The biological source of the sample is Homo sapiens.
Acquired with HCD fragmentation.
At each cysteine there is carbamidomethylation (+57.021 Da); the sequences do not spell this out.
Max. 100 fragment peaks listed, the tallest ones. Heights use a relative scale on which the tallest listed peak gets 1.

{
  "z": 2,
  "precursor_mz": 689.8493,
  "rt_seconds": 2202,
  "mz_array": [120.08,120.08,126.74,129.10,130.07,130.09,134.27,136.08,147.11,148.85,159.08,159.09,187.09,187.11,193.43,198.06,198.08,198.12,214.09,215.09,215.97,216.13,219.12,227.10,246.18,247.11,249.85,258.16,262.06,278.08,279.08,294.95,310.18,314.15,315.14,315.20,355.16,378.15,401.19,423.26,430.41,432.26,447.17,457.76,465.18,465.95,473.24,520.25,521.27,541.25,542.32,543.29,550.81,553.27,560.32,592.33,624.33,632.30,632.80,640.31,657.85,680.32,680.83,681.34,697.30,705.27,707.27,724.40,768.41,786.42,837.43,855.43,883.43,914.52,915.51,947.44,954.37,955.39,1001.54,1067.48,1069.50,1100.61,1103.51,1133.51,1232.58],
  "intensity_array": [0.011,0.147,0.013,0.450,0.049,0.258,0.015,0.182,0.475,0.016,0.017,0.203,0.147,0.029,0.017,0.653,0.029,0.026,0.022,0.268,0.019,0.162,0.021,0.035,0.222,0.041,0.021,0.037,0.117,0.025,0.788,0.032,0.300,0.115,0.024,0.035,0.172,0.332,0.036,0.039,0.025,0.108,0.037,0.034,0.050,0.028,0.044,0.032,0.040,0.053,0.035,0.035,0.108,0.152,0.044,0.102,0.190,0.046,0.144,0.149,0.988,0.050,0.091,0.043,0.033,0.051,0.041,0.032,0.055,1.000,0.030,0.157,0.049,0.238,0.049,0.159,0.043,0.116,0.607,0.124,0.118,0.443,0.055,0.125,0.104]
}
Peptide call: MM(ox)VSKPEQWVK
Certainty: highly likely, 95%
Precursor mass error: +4.0 ppm | Share of listed intensity explained: 70% | Neutral mass: 1377.684 Da | Residues the ladder does not order: P6-E7
Assignments: 129.10: y1-H2O; 130.09: y1-NH3; 147.11: y1; 159.09: immonium W; 187.11: int(VS); 198.12: int(SK-H2O); 215.09: b2-CH4SO; 216.13: int(SK); 219.12: int(M(ox)V-CO); 227.10: int(PE); 246.18: y2; 247.11: int(M(ox)V); 279.08: b2; 314.15: b3-CH4SO; 315.14: int(QW); 315.20: int(VSK); 355.16: int(PEQ); 378.15: b3; 401.19: b7-H2O^2+; 432.26: y3; 447.17: b4-H2O; 457.76: y7^2+; 465.18: b4; 543.29: y4-NH3; 550.81: y9^2+; 560.32: y4; 592.33: y10-CH4SO^2+; 624.33: y10^2+; 657.85: precursor-CH4SO^2+; 680.83: precursor-H2O^2+; 681.34: precursor-NH3^2+; 768.41: y6-H2O; 786.42: y6; 914.52: y7; 947.44: b8; 1001.54: y8; 1100.61: y9; 1133.51: b9; 1232.58: b10